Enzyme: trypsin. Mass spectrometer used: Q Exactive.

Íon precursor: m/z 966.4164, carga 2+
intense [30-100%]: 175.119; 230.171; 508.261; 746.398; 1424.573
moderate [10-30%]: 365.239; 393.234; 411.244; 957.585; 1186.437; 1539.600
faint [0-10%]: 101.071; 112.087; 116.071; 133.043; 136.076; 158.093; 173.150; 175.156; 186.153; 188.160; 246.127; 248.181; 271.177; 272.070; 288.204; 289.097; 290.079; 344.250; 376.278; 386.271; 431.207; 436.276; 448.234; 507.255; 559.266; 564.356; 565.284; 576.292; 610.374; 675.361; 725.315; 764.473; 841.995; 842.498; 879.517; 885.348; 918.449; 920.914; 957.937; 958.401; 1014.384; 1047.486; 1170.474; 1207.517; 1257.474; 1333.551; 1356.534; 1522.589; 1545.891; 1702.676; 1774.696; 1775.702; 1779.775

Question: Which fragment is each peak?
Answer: y1 = 175.119, y2 = 288.204, y3 = 448.234, y4 = 576.292, y5 = 675.361, y6 = 746.398, y8 = 918.449, y9 = 1047.486, y10 = 1207.517, y12 = 1424.573, y13 = 1539.600, b1 = 393.234, b2 = 508.261, b3 = 565.284, b4 = 725.315, b5 = 885.348, b6 = 1014.384, b8 = 1186.437, b9 = 1257.474, b10 = 1356.534, y1-17 = 158.093, y2-17 = 271.177, y3-17 = 431.207, y4-17 = 559.266, a1 = 365.239, C(+57.02)E-18 internal = 272.070, QC(+57.02) internal = 289.097, C(+57.02)E internal = 290.079, Imm-Q = 101.071, Imm-R-17 = 112.087, Imm-C(cam) = 133.043, Imm-Y = 136.076, whole tag = 230.171

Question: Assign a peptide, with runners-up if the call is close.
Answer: (+229.16)-YN(+0.98)GC(+57.02)C(+57.02)EGDAVQC(+57.02)IR
Confidence in the match: 99%

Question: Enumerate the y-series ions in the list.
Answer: y1, y2, y3, y4, y5, y6, y8, y9, y10, y12 and y13.

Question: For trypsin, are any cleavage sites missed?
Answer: No.